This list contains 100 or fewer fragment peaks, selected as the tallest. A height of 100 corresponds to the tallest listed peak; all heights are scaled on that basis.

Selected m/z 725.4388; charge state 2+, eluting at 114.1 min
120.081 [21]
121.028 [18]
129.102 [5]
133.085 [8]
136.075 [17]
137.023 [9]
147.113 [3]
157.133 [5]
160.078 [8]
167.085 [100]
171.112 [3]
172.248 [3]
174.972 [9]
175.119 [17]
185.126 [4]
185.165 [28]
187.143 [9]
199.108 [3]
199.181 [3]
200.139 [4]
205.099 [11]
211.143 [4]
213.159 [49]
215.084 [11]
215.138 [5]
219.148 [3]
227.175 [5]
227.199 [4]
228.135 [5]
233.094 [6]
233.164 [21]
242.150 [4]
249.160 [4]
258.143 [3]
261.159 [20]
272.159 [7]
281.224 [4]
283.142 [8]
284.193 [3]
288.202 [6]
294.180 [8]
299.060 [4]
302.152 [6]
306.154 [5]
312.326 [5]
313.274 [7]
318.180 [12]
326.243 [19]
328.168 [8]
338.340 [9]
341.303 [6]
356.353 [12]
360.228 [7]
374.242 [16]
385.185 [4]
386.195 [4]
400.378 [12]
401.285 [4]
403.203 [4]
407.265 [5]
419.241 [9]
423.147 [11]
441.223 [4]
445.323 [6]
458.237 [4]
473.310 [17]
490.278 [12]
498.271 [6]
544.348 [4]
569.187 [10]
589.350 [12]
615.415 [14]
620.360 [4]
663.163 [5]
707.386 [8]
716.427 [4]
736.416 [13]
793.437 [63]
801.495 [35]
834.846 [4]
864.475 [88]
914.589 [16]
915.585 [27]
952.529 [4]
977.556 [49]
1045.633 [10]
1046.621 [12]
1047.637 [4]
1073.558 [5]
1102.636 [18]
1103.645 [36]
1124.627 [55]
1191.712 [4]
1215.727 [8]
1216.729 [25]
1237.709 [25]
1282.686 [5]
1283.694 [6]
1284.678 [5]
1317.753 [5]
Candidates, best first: {"LVIFLAGFVALMR": 0.90}
Mods: none | Molecular formula: C71H116N16O14S | Monoisotopic mass: 1448.8578 Da | Intensity explained: 41% | Source protein: Voltage-gated monoatomic cation channel TMEM109 (TMEM109, Q9BVC6) | Taxon: Homo sapiens | Order not fixed by the main ion series: L1-V2, L11-M12
Peaks accounted for:
y8: 864.475
y7: 793.437
y10: 1124.627
y9: 977.556
b2: 213.159
a2: 185.165
y11: 1237.709
imm(F): 120.081
b3: 326.243
b4: 473.310
y1: 175.119
IFL internal: 374.242
y6: 736.416
y5: 589.350
FVA internal: 318.180
y4: 490.278
y3: 419.241
VIF internal: 360.228
precursor-H2O²⁺: 716.427
LAG internal: 242.150

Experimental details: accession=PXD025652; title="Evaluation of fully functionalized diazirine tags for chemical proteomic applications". The specimen is from Homo sapiens. Protein cleavage by trypsin. Which instrument and fragmentation? Orbitrap Fusion Lumos and HCD.